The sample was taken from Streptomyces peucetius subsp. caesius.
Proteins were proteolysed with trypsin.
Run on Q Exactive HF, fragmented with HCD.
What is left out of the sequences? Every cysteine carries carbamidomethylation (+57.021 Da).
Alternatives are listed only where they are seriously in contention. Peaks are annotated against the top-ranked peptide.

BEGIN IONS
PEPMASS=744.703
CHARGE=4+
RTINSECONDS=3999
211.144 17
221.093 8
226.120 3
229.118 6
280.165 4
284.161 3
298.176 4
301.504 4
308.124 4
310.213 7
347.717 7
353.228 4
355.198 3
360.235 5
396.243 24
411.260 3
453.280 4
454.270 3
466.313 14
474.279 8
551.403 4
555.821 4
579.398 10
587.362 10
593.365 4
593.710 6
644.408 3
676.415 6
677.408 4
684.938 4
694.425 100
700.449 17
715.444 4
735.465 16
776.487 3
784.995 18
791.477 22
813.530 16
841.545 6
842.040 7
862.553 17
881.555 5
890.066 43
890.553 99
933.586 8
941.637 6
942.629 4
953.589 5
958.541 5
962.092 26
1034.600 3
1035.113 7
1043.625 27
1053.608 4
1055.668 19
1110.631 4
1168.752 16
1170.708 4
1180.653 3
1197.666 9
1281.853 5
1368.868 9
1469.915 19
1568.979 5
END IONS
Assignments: int. PL (211.144), int. YG (221.093), int. ID (229.118), int. SPL-H2O (280.165), int. SPL (298.176), int. YGS (308.124), int. PVI (310.213), b6^2+ (347.717), b3 (353.228), int. GSPL (355.198), y3 (360.235), b7^2+ (396.243), int. PLVT (411.260), b4 (466.313), y4 (474.279), a5 (551.403), b10^2+ (555.821), b5 (579.398), y5 (587.362), y16^3+ (593.710), b6-H2O (676.415), y12^2+ (684.938), b6 (694.425), y6 (700.449), y13^2+ (735.465), y14-NH3^2+ (776.487), y14^2+ (784.995), b7 (791.477), y7 (813.530), y15^2+ (841.545), y15^2+ isotope (842.040), a8 (862.553), y16-NH3^2+ (881.555), y16^2+ (890.066), b8 (890.553), y17^2+ (933.586), y18^2+ (962.092), y19-NH3^2+ (1035.113), y19^2+ (1043.625), b9 (1053.608), y9 (1055.668), b10 (1110.631), y10 (1168.752), b11 (1197.666), y12 (1368.868), y13 (1469.915), y14 (1568.979)
Plausible peptides:
1. RPVIIDPVYGSPLVTSLINKILLNGKR - secure, 99%
Theoretical neutral mass: 2974.7695 Da | Explained intensity: 91% | Bonds covered: 20 of 26 | Source protein: Small ribosomal subunit protein uS7 (rpsG, A0ABY6I9Y8) | Species: Streptomyces peucetius | Precursor neutral mass: 2974.783 Da | Stretches of unproven order: R1-V3, S16-L17, N19-K20, G25-R27